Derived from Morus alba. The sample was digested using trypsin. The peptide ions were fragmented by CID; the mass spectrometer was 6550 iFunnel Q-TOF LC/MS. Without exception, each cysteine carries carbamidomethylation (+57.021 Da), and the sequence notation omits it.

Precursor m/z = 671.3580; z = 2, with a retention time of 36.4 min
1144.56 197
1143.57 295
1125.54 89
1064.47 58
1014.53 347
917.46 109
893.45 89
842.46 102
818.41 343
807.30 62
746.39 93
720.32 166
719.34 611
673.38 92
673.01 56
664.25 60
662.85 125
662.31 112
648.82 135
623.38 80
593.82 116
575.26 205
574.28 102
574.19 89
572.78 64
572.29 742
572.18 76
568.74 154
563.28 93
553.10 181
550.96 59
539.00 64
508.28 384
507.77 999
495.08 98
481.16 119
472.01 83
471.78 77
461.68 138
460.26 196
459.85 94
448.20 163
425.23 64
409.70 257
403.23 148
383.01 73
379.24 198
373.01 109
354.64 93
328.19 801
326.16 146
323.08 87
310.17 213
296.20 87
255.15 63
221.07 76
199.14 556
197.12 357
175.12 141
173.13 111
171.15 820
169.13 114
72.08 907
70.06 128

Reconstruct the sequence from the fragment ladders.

The precursor at m/z 671.3580 with charge 2+ has a neutral mass of 1340.701 Da.

y fragments, read from the C-terminus, starting with one water and one proton (19.018):
y1 175.12: +156.10 = R
y3 403.23: +228.11 = maybe D + L/I, or E + V, or M + P; order not shown
y4 460.26: +57.03 = G
y6 662.31: +202.05 = maybe D + S; order not shown
y7 719.34: +57.03 = G
y8 818.41: +99.07 = V
y9 917.46: +99.05 = V
y10 1014.53: +97.07 = P
y11 1143.57: +129.04 = E
Subtracting the last y ion from MH+: 198.14 = maybe V + V

b ladder, read from the N-terminal end, beginning with a proton (1.007):
b2 199.14: +198.13 = maybe V + V
b3 328.19: +129.05 = E
b ion 623.38: +295.19 = a stretch of undetermined residues

Result: [198.13 Da]EPVVG[202.05 Da]G[228.11 Da]R, incomplete where a mass is shown.

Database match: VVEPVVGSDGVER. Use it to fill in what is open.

198.13 = VV (calculated 198.137)
202.05 = SD (calculated 202.059)
228.11 = VE (calculated 228.111)
Its calculated mass is 1340.694 Da, and the precursor gives 1340.701.

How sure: almost certain
Ion assignments:
| m/z | ion |
|---|---|
| 70.06 | P immonium |
| 72.08 | V immonium |
| 171.15 | a2 |
| 175.12 | y1 |
| 199.14 | b2 |
| 296.20 | int(PVV) |
| 328.19 | b3 |
| 403.23 | y3 |
| 409.70 | y8 2+ |
| 460.26 | y4 |
| 507.77 | y10 2+ |
| 563.28 | y11-H2O 2+ |
| 572.29 | y11 2+ |
| 623.38 | b6 |
| 662.31 | y6 |
| 662.85 | prec-NH3 2+ |
| 719.34 | y7 |
| 818.41 | y8 |
| 917.46 | y9 |
| 1014.53 | y10 |
| 1125.54 | y11-H2O |
| 1143.57 | y11 |